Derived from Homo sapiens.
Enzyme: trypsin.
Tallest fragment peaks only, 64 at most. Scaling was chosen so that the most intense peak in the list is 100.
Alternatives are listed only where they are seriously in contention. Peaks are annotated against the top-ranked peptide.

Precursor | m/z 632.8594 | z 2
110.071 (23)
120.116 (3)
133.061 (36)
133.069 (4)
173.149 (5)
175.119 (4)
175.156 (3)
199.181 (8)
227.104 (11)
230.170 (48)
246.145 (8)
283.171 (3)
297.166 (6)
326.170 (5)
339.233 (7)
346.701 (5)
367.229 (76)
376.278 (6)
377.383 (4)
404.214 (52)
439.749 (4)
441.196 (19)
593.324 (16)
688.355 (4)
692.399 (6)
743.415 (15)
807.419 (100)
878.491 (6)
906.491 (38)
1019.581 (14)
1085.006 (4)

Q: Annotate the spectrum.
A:
- y(1) +N, 133.061
- y(2) +I, 246.145
- b(1) +(tmt)-H, 367.229
- b(3) +PE, 593.324
- b(4) +V, 692.399
- b(4)^2, 346.701
- b(5) +D, 807.419
- b(5)^2, 404.214
- b(6) +V, 906.491
- b(7) +L, 1019.581
- a(1), 339.233
- a(6), 878.491
- int PE, 227.104
- int PEV, 326.170
- int PEVD, 441.196
- imm. H, 110.071
- cleaved tag, 230.170

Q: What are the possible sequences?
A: (tmt)-HPEVDVLIN (99%)

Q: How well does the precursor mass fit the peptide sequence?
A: Calculated m/z 632.8586 implies an error of +1.3 ppm.